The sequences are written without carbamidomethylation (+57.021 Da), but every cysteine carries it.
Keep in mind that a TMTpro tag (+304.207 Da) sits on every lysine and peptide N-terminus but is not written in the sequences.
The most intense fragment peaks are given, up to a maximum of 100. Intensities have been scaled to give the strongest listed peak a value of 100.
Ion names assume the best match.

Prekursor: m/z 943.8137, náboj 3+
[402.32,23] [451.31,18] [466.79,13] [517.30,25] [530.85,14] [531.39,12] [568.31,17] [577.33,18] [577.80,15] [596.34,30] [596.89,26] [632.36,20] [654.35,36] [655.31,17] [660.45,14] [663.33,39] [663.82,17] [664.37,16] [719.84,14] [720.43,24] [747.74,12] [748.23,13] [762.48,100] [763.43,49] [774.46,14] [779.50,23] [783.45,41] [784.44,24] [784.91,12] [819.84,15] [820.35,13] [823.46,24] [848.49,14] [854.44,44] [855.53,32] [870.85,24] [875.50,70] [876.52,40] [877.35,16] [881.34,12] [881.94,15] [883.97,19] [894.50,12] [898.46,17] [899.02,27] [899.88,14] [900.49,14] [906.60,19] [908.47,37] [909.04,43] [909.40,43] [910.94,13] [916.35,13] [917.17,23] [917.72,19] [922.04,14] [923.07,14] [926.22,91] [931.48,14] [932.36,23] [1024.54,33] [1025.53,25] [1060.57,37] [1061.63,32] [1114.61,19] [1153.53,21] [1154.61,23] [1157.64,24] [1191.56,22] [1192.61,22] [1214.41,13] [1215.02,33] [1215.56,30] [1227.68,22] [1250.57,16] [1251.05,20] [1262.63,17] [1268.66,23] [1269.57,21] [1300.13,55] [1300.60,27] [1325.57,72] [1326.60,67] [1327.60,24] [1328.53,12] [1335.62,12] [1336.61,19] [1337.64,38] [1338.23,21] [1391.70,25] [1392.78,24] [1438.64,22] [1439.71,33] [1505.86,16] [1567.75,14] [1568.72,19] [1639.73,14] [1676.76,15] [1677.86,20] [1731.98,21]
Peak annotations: 402.32 is y4 | 517.30 is y5 | 654.35 is y6 | 783.45 is y7 | 854.44 is y8 | 1024.54 is y10 | 1153.53 is y11 | 577.33 is y11²⁺ | 1268.66 is y12 | 1325.57 is y13 | 1438.64 is y14 | 719.84 is y14²⁺ | 1567.75 is y15 | 819.84 is y16²⁺ | 762.48 is b4 | 875.50 is b5 | 1060.57 is b7 | 1262.63 is b9 | 1391.70 is b10 | 1215.02 is b20²⁺ | 1300.13 is b22²⁺ | 894.50 is b14-H2O²⁺ | 923.07 is b15-H2O²⁺ | 663.33 is y13²⁺ or b3 | 1250.57 is y12-H2O or b21²⁺ | 655.31 is y6 13C | 763.43 is b4 13C | 876.52 is b5 13C | 1025.53 is y10 13C | 1269.57 is y12 13C | 1326.60 is y13 13C | 1392.78 is b10 13C
Assignment: TWAVLGQMAELGDEGLAEHDAVGR (prob. 0.99)
PTMs: only the fixed ones | Formula: C116[13C]7H194N32[15N]2O40S | Calculated monoisotopic mass: 2828.4088 Da | Mass error: +3.7 ppm | Source protein: UDP-N-acetylmuramoyl-tripeptide--D-alanyl-D-alanine ligase (murF, A0A291Q6E9) | Location: 358-381 | Organism: Streptomyces formicae | Observed mass: 2828.419 Da | Order not shown by the fragments: T1-V4, G6-Q7, G15-L16, A21-V22, G23-R24

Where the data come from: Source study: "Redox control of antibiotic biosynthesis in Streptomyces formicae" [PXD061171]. Organism: Streptomyces formicae. Experimental condition: material: whole-cell biomass; medium: SFM agar; time: 5 days growth. Protease for the digest: trypsin. These are CID spectra acquired on Orbitrap Eclipse. Fragment masses are of low resolution, good to about 0.5 m/z.